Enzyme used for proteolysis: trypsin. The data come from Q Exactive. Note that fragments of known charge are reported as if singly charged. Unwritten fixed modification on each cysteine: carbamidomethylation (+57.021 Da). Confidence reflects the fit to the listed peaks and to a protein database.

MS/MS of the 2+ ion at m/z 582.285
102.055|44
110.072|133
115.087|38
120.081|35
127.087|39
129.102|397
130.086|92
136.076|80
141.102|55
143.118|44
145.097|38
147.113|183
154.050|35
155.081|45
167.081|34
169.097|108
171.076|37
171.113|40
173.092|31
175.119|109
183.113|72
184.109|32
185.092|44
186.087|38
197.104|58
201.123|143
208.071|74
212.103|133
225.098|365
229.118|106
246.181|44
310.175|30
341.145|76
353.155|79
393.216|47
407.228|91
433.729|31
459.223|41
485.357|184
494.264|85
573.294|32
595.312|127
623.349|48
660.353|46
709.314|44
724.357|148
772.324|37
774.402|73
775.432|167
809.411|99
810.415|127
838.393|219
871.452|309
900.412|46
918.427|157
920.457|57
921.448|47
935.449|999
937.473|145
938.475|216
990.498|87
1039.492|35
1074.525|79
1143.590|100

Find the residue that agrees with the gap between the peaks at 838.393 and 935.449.
A gap of 97.056 fits proline (P), residue mass 97.053.

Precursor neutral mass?
It comes to 1162.555 Da, via (m/z − 1.00728) × 2.

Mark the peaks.
y1 +K at 147.113, y2 +V at 246.181, y3 +M[Oxidation] at 393.216, y4 +T at 494.264, y5 +T at 595.312, y6 +E at 724.357, y7 +N at 838.393, y8 +P at 935.449, b2 +ID at 229.118, y1-18 at 129.102, y1-17 at 130.086, y6-64 at 660.353, y7-64 at 774.402, y8-64 at 871.452, y8-17 at 918.427, y8-18^2+ at 459.223, a2 at 201.123, internal PNE at 341.145, imm(E) at 102.055

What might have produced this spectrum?
IDPNETTM[Oxidation]VK, 99%

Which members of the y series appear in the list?
y1, y2, y3, y4, y5, y6, y7 and y8.

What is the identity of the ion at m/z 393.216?
m/z 393.216 is identified as y3, representing the last 3 residues (MVK), charge 1+.